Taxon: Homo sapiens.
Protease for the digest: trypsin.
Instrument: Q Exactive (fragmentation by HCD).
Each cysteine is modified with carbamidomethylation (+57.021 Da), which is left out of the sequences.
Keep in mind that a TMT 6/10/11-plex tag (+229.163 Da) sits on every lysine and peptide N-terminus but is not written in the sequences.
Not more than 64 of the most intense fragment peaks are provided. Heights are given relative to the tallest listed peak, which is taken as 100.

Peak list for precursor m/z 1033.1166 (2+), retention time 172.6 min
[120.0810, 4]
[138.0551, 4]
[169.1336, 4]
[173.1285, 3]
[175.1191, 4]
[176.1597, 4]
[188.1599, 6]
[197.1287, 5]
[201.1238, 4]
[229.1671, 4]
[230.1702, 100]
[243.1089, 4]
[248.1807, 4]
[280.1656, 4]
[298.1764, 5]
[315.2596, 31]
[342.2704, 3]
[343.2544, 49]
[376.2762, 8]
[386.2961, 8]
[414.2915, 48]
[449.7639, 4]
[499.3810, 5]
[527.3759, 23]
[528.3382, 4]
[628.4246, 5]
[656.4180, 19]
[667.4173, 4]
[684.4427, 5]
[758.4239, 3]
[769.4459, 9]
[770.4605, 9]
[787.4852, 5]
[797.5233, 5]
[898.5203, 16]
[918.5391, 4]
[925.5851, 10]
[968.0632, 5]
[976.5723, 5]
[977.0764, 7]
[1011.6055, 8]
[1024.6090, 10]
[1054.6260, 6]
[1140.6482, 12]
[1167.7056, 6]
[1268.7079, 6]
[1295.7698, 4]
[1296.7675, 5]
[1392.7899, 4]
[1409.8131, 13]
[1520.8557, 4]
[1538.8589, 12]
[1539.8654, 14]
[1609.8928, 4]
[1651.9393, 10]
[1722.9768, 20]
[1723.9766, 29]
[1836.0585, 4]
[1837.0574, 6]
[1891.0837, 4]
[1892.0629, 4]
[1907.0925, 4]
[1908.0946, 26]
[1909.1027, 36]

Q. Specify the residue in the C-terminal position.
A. The residue is leucine or isoleucine (L/I).

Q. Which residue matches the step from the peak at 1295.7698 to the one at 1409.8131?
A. The match is asparagine (N): gap 114.0433, residue mass 114.0429.

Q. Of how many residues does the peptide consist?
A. Length: 16 residues.

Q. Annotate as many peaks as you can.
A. 169.1336 int. PV-CO | 173.1285 int. VT-CO | 197.1287 int. PV | 201.1238 int. VT | 230.1702 tag ion | 243.1089 int. NQ | 280.1656 int. PVT-H2O | 298.1764 int. PVT | 315.2596 a_1+ | 343.2544 b_1+ | 386.2961 a_2+ | 414.2915 b_2+ | 499.3810 a_3+ | 527.3759 b_3+ | 528.3382 y_5+ | 628.4246 a_4+ | 656.4180 b_4+ | 667.4173 y_6-NH3+ | 684.4427 y_6+ | 769.4459 b_11++ | 770.4605 b_5+ | 797.5233 y_7+ | 898.5203 b_6+ | 925.5851 y_8+ | 1011.6055 b_7+ | 1024.6090 prec-NH3++ | 1054.6260 y_9+ | 1140.6482 b_8+ | 1167.7056 y_10+ | 1268.7079 b_9+ | 1295.7698 y_11+ | 1296.7675 y_11+ M+1 | 1392.7899 y_12-NH3+ | 1409.8131 y_12+ | 1520.8557 b_11-NH3+ | 1538.8589 y_13+ | 1539.8654 y_13+ M+1 | 1651.9393 y_14+ | 1722.9768 y_15+ | 1723.9766 y_15+ M+1

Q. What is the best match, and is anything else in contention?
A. IALENQLEQLRPVTVL (prob. 0.99)